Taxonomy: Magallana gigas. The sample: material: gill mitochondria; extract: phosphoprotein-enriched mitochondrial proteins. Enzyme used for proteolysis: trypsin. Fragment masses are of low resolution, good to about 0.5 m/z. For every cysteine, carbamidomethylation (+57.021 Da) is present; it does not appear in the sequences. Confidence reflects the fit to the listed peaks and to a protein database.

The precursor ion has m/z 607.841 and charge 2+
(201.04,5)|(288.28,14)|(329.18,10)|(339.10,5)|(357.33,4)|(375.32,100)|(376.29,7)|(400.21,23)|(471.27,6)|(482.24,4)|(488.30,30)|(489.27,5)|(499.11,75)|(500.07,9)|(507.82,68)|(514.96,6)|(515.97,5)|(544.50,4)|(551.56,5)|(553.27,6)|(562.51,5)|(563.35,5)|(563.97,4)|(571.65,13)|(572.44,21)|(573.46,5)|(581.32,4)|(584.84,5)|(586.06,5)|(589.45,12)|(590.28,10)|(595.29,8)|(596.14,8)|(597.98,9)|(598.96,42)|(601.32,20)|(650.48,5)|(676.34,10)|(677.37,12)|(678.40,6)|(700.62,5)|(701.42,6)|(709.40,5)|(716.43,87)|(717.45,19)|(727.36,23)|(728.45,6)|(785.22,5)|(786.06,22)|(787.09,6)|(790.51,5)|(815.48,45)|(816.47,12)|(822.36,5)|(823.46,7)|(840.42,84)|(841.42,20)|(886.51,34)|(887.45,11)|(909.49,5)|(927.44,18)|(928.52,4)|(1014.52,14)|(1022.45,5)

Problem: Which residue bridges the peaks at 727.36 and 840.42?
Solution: Observed difference: 113.06. Matching residue: leucine or isoleucine (L/I). Residue mass: 113.08.

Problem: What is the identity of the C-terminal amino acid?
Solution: That is arginine (R).

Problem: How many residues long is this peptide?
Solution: 11 amino acid residues.

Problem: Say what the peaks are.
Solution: y2 +LR at 288.28, y3 +S at 375.32, y4 +L at 488.30, y5 +L at 601.32, y6 +D at 716.43, y7 +V at 815.48, y8 +A at 886.51, y9 +Q at 1014.52, y9^2 at 507.82, y10^2 +E at 572.44, b2 +AE at 201.04, b3 +Q at 329.18, b4 +A at 400.21, b5 +V at 499.11, b7 +DL at 727.36, b8 +L at 840.42, b9 +S at 927.44, b5-17 at 482.24, b7-18 at 709.40, b8-18 at 822.36, b8-17 at 823.46, b9-18 at 909.49, b10-18 at 1022.45, precursor-18^2 at 598.96, y3 isotope at 376.29, y4 isotope at 489.27, b5 isotope at 500.07, y6 isotope at 717.45, b7 isotope at 728.45, y7 isotope at 816.47, b8 isotope at 841.42, y8 isotope at 887.45, b9 isotope at 928.52

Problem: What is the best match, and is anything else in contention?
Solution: AEQAVDLLSLR - 0.99

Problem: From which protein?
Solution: Cytochrome b-c1 complex subunit Rieske, mitochondrial (C9WSW8), residues 174 to 184 (shared; other genes: 3).